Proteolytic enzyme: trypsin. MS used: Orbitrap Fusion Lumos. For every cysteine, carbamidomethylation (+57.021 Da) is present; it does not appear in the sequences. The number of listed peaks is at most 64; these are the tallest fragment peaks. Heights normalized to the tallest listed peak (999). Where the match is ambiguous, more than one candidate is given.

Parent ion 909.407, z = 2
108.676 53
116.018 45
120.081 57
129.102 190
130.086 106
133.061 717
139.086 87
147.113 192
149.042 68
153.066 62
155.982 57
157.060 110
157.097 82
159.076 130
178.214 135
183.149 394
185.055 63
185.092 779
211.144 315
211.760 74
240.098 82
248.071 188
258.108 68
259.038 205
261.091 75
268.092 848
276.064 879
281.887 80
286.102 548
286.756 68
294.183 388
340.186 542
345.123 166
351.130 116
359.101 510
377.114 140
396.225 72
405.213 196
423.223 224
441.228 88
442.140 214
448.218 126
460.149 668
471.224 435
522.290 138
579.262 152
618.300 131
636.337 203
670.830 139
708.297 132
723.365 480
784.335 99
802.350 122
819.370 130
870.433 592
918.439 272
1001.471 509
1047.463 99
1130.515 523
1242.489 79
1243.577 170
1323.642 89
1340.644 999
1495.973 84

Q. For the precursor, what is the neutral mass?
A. The value is 1816.799 Da, the product of (m/z − 1.00728) and 2.

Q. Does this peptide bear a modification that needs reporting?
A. No, there is none to report.

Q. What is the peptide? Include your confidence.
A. {"DCTTPLEMFSNVEFK": "99%"}

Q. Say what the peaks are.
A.
* 147.113 = y1
* 294.183 = y2
* 423.223 = y3
* 522.290 = y4
* 636.337 = y5
* 723.365 = y6
* 870.433 = y7
* 1001.471 = y8
* 1130.515 = y9
* 1340.644 = y11
* 670.830 = y11++
* 276.064 = b2
* 377.114 = b3
* 129.102 = y1-H2O
* 130.086 = y1-NH3
* 405.213 = y3-H2O
* 359.101 = b3-H2O
* 460.149 = b4-H2O
* 248.071 = a2
* 183.149 = internal PL-CO
* 211.144 = internal PL
* 261.091 = internal EM
* 340.186 = internal PLE
* 448.218 = internal FSNV
* 471.224 = internal PLEM
* 120.081 = Imm-F

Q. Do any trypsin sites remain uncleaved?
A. Count: 0.

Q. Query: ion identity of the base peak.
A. The signal at m/z 1340.644 corresponds to y11, namely the last 11 residues (PLEMFSNVEFK), charge 1+.